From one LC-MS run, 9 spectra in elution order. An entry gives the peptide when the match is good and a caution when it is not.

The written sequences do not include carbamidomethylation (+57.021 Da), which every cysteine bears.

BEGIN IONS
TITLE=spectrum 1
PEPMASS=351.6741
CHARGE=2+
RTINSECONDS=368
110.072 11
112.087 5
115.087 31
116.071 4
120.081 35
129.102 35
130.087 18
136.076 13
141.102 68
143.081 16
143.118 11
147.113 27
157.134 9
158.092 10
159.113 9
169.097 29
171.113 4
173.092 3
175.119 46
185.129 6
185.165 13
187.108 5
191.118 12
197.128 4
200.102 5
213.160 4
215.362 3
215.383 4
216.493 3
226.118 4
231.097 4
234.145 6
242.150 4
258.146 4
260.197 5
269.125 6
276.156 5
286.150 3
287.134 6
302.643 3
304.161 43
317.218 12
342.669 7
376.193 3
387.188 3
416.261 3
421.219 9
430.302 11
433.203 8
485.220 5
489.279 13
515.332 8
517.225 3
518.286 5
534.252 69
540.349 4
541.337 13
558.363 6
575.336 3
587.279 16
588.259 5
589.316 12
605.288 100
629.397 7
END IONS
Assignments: none
Suggested sequence: unidentified
Measured neutral mass: 701.334 Da

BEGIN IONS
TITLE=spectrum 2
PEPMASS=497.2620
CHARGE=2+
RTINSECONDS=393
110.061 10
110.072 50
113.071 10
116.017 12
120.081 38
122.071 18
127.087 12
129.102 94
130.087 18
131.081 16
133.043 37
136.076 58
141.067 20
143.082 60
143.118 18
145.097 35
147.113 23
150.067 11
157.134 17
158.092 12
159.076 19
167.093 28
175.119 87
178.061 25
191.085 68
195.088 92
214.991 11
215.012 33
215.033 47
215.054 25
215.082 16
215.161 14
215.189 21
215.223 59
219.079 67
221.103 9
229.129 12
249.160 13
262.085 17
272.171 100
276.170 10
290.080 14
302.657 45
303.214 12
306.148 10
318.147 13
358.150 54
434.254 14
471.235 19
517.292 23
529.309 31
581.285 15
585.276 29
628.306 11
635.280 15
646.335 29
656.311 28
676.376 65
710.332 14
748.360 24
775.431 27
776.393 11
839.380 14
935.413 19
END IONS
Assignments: {"y1": 175.119, "y2": 272.171, "y4": 529.309, "y5": 676.376, "b2": 219.079, "b3": 318.147, "y1-NH3": 158.092, "a2": 191.085, "immonium F": 120.081}
Suggested sequence: SMVFKEPR (75%)
Measured neutral mass: 992.509 Da

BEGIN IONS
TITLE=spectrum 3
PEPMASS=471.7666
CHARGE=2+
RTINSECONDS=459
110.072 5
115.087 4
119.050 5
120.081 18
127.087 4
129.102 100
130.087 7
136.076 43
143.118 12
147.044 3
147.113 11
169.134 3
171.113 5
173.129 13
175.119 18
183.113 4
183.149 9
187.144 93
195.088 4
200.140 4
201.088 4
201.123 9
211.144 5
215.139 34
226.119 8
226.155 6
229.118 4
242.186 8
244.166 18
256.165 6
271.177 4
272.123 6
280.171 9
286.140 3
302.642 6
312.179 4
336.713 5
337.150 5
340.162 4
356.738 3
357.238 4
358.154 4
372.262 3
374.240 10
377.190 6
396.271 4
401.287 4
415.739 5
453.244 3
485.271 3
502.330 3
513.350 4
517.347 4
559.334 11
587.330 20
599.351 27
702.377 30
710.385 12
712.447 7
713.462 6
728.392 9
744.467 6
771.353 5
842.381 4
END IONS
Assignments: {"y1": 147.113, "y3": 374.240, "y5": 599.351, "y6": 728.392, "b2": 215.139, "y1-H2O": 129.102, "y1-NH3": 130.087, "y2-H2O": 242.186, "y4-NH3": 485.271, "y6-H2O": 710.385, "a2": 187.144, "internal PQN": 340.162, "internal PQNL": 453.244}
Suggested sequence: TLEPQNLK (70%)
Measured neutral mass: 941.519 Da

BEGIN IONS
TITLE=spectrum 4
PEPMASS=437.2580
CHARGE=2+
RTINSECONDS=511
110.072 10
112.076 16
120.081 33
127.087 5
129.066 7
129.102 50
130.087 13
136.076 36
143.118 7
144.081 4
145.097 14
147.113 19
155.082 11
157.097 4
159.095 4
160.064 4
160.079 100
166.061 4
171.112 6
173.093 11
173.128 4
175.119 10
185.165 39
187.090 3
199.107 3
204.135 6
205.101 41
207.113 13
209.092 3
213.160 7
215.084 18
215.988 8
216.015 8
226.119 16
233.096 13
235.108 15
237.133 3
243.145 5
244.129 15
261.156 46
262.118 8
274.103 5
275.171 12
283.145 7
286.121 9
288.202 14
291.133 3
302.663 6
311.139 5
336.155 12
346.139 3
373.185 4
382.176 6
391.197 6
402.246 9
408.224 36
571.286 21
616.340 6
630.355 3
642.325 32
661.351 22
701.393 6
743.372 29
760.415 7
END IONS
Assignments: {"y1": 147.113, "y2": 204.135, "y3": 275.171, "y7": 661.351, "y8": 760.415, "b2": 213.160, "y1-H2O": 129.102, "y1-NH3": 130.087, "a2": 185.165}
Suggested sequence: LVGDTIAGK (75%)
Measured neutral mass: 872.501 Da
Probable second peptide in the scan: MTAYFNK (2+, m/z 437.71): b2 233.096, y2 261.156, y3 408.224, y4 571.286, y5 642.325, y6 743.372

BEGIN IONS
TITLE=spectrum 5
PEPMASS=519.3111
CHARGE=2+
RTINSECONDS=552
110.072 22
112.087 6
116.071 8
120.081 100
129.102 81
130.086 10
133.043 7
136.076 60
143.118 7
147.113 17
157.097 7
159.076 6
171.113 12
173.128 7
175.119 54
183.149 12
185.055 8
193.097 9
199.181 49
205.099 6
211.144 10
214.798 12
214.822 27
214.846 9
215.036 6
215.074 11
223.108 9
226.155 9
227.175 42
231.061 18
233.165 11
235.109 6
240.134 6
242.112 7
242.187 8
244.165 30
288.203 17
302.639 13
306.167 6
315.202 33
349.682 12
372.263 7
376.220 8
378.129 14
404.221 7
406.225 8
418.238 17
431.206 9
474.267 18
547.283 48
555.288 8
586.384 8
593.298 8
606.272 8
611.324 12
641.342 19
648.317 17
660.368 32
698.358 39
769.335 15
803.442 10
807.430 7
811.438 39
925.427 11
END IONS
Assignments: {"y1": 175.119, "y2": 288.203, "y4": 474.267, "y5": 611.324, "y5++": 306.167, "y6": 698.358, "y6++": 349.682, "y7": 811.438, "y7++": 406.225, "b2": 227.175, "a2": 199.181, "immonium H": 110.072, "immonium R-NH3": 112.087}
Suggested sequence: LLLSHGELR (90%)
Molecular formula: C46H80N14O13; Theoretical neutral mass: 1036.6029 Da; Measured neutral mass: 1036.608 Da; Order not fixed by the main ion series: G6-E7
Probable second peptide in the scan: DDFIEKDR (2+, m/z 519.25): b2 231.061, b3 378.129, y3 418.238, y4 547.283, y5 660.368

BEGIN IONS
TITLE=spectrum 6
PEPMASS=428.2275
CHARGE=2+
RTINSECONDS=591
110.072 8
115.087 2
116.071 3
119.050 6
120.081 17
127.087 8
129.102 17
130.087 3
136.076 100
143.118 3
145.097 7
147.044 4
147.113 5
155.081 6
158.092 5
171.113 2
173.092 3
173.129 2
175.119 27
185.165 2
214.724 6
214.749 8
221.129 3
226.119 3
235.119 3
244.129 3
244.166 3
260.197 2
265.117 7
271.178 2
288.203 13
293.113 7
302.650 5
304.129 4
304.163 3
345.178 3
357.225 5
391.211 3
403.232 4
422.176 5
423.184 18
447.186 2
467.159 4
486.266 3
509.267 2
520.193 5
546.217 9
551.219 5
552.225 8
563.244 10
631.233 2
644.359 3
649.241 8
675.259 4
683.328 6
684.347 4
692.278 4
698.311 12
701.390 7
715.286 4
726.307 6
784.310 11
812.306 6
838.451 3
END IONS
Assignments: none
Suggested sequence: unknown
Measured neutral mass: 854.440 Da

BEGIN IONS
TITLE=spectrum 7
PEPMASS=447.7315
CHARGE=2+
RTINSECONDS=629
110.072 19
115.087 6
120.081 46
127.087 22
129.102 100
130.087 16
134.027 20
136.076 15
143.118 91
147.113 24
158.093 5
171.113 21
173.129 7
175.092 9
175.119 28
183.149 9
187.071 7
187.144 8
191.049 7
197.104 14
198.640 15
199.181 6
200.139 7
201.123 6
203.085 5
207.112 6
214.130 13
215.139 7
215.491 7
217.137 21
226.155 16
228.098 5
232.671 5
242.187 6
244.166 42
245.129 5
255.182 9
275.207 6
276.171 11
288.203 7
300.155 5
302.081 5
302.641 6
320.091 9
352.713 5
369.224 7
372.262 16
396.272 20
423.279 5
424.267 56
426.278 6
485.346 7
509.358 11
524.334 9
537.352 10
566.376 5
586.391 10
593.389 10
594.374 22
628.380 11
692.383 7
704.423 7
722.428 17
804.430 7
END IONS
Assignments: none
Suggested sequence: no confident match
Measured neutral mass: 893.448 Da

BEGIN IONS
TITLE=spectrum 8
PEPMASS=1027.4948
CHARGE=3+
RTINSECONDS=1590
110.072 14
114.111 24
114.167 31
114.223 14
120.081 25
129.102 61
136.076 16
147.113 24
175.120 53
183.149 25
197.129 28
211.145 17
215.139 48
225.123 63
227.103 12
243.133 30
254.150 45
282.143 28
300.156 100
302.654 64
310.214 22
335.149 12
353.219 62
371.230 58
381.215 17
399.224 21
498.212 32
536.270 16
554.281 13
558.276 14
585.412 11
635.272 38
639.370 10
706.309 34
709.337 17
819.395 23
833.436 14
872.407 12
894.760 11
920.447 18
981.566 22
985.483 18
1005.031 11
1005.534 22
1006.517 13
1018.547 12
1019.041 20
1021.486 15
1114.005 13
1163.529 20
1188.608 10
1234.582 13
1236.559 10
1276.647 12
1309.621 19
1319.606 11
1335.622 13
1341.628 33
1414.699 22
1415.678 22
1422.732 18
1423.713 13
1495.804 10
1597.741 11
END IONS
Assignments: none
Suggested sequence: no peptide assigned
Measured neutral mass: 3079.463 Da

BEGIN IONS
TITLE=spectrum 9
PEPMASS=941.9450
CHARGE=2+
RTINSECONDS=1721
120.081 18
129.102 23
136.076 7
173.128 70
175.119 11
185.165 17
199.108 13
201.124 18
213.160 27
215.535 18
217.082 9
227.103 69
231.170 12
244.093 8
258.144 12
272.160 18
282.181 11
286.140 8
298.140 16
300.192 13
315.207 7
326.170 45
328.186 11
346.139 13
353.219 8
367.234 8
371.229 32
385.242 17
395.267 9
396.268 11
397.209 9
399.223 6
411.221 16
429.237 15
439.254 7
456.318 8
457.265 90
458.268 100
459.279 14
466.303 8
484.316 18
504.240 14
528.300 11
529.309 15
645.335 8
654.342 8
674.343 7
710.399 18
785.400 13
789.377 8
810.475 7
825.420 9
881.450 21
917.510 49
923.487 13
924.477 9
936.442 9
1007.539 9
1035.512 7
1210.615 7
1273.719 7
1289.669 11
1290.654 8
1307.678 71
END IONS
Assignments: none
Suggested sequence: no confident match
Measured neutral mass: 1881.875 Da
Part of the spectrum fits: IVDTFPGQSIDFFGALR (2+, m/z 941.99): y1 175.119, b2 213.160, b3 328.186, b4 429.237, y6 710.399, y7 825.420, y11 1210.615, y12 1307.678

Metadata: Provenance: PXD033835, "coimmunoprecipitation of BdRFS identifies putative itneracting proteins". Sample species: Brachypodium distachyon. Sample conditions: material: leaf; health: healthy; extract: co-immunoprecipitation eluate, in-gel trypsin digest. Digestion of the proteins employed trypsin. Fragment spectra were generated by HCD and measured on Q Exactive HF.